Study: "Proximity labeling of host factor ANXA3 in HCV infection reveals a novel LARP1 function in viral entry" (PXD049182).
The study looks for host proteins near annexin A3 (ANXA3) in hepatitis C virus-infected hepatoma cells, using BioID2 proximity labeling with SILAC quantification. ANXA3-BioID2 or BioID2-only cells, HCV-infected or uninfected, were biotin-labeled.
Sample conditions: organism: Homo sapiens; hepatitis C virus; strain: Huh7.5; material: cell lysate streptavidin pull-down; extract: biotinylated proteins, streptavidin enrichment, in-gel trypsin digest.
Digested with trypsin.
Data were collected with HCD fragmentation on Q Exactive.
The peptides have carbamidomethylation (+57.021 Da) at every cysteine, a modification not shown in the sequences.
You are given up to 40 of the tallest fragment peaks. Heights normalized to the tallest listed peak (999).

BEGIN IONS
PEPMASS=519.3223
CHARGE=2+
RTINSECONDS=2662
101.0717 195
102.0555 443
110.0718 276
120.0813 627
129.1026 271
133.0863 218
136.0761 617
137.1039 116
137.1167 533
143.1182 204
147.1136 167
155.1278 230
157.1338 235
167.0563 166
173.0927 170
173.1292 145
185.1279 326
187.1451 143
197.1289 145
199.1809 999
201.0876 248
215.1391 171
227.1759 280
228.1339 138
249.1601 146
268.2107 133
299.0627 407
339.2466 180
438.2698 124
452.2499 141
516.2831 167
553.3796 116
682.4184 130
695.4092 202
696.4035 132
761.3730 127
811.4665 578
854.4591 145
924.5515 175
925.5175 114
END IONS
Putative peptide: IIEETLALK(+8)
Estimated confidence: 99%
PTMs: a heavy SILAC label on K9 | Elemental formula: C41[13C]6H84N8[15N]2O15 | Precursor error: +3.9 ppm | Intensity explained: 38% | Bonds covered: 7 of 8 | Protein: Actin-related protein 2/3 complex subunit 2 (ARPC2, O15144) | Protein positions: 10-18 | Neutral mass: 1036.630 Da
Fragment assignments:
y1	155.1278
y2	268.2107
y3	339.2466
y5	553.3796
y6	682.4184
y7	811.4665
y8	924.5515
b2	227.1759
y1-H2O	137.1167
a2	199.1809
Imm-E	102.0555